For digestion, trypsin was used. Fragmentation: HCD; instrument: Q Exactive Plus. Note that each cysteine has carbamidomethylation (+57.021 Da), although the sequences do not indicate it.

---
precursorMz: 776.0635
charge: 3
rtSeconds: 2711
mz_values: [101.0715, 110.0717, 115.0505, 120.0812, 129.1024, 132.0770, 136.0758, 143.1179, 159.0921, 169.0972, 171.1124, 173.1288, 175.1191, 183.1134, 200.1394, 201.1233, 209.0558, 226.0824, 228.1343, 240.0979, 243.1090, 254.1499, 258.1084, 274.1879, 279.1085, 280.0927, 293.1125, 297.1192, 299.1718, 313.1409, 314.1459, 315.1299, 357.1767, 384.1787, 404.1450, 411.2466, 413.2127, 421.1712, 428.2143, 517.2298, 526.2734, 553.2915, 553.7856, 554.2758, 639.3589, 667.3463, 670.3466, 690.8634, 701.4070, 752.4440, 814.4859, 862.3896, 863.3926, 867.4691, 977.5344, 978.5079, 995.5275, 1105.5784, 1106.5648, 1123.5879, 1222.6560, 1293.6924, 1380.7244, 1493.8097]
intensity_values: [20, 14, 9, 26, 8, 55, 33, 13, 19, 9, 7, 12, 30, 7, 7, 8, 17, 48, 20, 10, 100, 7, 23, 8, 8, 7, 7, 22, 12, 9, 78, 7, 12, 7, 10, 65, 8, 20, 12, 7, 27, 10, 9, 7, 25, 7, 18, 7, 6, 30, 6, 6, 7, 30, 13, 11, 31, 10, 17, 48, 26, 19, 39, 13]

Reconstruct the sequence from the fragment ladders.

Converting the precursor at m/z 776.0635 (3+) to neutral mass gives 2325.169 Da.

The y ladder begins at 19.018 (water plus a proton) and is read from the C-terminus:
y1 175.1191: +156.1013 = R
y2 274.1879: +99.0688 = V
y3 411.2466: +137.0587 = H
y4 526.2734: +115.0268 = D
y5 639.3589: +113.0855 = L/I
y6 752.4440: +113.0851 = L/I
y7 867.4691: +115.0251 = D
y8 995.5275: +128.0584 = Q
y9 1123.5879: +128.0604 = Q
y10 1222.6560: +99.0681 = V
y11 1293.6924: +71.0364 = A
y12 1380.7244: +87.0320 = S
y13 1493.8097: +113.0853 = L/I
Beyond the last y ion, up to the whole peptide (MH+): 832.37 = a stretch of undetermined residues

b series from the N-terminal end, starting value H+ (1.007):
b2 243.1090: +242.1017 = possibly N + Q
b3 314.1459: +71.0369 = A
b4 413.2127: +99.0668 = V

The complement of y 1493.8097 lies 420.16 from b 413.2127: a stretch of undetermined residues

Sequence with mass gaps: (242.1017 Da)AV(420.16 Da)LSAVQQDLLDHVR. Each L may be isoleucine.

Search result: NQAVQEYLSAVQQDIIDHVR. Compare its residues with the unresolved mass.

Gap 242.1017 -> NQ (242.102)
Gap 420.16 -> QEY (420.164)
Its calculated mass is 2325.171 Da, and the precursor gives 2325.169.

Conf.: very strong
Peak assignments: 101.0715 immonium Q; 110.0717 immonium H; 136.0758 immonium Y; 143.1179 AV-CO internal; 171.1124 AV internal; 173.1288 LS-CO internal; 175.1191 y1; 183.1134 LS-H2O internal; 200.1394 VQ-CO internal; 201.1233 LS internal; 226.0824 b2-NH3; 228.1343 VQ internal; 240.0979 QE-H2O internal; 243.1090 b2; 258.1084 QE internal; 274.1879 y2; 293.1125 EY internal; 297.1192 b3-NH3; 299.1718 QAV internal; 314.1459 b3; 357.1767 VQE internal; 411.2466 y3; 413.2127 b4; 421.1712 QEY internal; 428.2143 AVQE internal; 526.2734 y4; 553.2915 y9-H2O^2; 553.7856 y9-NH3^2; 639.3589 y5; 690.8634 y12^2; 752.4440 y6; 867.4691 y7; 978.5079 y8-NH3; 995.5275 y8; 1105.5784 y9-H2O; 1106.5648 y19^2; 1123.5879 y9; 1222.6560 y10; 1293.6924 y11; 1380.7244 y12; 1493.8097 y13